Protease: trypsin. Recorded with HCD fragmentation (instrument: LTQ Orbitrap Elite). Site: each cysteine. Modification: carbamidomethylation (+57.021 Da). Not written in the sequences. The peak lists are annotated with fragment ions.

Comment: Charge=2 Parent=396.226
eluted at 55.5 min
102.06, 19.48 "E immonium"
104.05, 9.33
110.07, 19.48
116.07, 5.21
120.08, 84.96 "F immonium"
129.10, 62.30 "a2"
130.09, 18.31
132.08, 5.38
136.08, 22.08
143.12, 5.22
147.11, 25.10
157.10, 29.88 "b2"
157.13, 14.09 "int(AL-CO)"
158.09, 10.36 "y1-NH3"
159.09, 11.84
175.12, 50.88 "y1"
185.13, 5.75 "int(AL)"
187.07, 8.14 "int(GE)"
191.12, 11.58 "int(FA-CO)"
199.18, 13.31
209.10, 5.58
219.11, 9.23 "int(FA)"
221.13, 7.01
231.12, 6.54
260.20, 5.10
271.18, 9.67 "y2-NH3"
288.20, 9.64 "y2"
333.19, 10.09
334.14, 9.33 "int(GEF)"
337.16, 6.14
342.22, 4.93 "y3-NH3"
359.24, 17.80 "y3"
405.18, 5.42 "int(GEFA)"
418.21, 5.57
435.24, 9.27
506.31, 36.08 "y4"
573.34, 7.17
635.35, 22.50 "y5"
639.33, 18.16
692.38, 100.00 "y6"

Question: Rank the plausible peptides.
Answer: VGEFALR, probability 0.99